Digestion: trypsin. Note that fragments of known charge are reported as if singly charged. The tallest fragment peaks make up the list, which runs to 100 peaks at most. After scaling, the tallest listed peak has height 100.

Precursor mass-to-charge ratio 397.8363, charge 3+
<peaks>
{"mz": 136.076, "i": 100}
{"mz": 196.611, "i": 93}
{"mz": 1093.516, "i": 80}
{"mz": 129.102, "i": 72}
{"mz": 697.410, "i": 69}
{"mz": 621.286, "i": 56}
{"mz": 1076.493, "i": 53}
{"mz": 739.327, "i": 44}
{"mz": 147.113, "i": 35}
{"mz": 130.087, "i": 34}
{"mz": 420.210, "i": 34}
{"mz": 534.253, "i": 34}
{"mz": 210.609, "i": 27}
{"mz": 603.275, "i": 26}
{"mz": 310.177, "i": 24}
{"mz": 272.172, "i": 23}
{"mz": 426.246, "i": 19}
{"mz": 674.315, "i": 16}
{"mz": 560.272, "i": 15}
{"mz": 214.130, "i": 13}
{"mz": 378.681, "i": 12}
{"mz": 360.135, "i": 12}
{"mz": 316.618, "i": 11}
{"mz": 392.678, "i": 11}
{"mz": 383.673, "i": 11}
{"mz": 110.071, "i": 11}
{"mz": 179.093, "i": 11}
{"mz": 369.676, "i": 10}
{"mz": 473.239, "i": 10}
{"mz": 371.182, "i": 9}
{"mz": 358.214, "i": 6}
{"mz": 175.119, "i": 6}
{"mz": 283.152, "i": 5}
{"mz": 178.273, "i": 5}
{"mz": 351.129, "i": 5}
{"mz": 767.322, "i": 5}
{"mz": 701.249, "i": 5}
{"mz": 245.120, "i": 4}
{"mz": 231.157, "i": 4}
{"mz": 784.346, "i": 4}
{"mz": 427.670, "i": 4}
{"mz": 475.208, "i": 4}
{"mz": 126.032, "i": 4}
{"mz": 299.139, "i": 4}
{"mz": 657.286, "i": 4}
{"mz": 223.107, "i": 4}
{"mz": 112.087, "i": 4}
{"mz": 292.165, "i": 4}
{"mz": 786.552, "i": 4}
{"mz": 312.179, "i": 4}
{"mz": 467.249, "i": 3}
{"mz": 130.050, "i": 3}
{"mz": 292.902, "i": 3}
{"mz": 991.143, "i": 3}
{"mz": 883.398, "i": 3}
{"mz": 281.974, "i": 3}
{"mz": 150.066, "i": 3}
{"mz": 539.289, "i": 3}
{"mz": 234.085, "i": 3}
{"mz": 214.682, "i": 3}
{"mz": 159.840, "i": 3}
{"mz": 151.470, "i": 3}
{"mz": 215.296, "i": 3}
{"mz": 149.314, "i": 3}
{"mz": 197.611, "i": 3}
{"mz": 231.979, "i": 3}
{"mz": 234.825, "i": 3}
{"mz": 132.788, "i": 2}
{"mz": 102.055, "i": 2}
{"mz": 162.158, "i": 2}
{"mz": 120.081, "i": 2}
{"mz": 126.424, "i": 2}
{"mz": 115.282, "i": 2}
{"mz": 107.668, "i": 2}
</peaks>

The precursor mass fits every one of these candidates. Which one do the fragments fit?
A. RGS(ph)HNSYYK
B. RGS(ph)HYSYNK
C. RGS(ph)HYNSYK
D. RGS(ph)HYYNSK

A, which is RGS(ph)HNSYYK.

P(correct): 99%
Ions assigned:
imm H 110.071
imm R-NH3 112.087
y1-H2O+ 129.102
y1-NH3+ 130.087
imm Y 136.076
y1+ 147.113
b4-H3PO4++ 210.609
b2+ 214.130
b3-H3PO4+ 283.152
y2-H2O+ 292.165
y2+ 310.177
b5++ 316.618
b6-H2O++ 351.129
b6++ 360.135
b7-H3PO4++ 392.678
b4-H3PO4+ 420.210
y3+ 473.239
b5-H3PO4+ 534.253
y4+ 560.272
b6-H3PO4+ 621.286
y5-NH3+ 657.286
y5+ 674.315
b6-H2O+ 701.249
b7-H3PO4+ 784.346